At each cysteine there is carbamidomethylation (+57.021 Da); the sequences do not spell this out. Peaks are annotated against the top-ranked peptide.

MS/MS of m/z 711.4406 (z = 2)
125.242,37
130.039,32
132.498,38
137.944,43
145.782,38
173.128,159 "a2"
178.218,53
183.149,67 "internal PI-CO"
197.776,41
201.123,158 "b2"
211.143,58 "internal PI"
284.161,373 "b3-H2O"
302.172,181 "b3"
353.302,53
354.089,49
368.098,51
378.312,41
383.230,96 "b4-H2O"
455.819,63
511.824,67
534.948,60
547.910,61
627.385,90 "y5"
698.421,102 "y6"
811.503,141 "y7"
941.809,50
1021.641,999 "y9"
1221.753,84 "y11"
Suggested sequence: TVTVPILAPLELR
Estimated confidence: firm, 99%
Modified residues: none
Elemental formula: C66H116N16O18
Monoisotopic mass: 1420.8654 Da
Share of listed intensity explained: 76%
Bonds covered: 6 of 12
Organism: Flavobacterium johnsoniae
Specificity: one end was not made by the enzyme

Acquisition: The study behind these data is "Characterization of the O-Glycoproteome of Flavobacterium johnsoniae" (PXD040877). Taxon: Flavobacterium johnsoniae UW101. enzyme=trypsin. Instrument used: Orbitrap Fusion Lumos.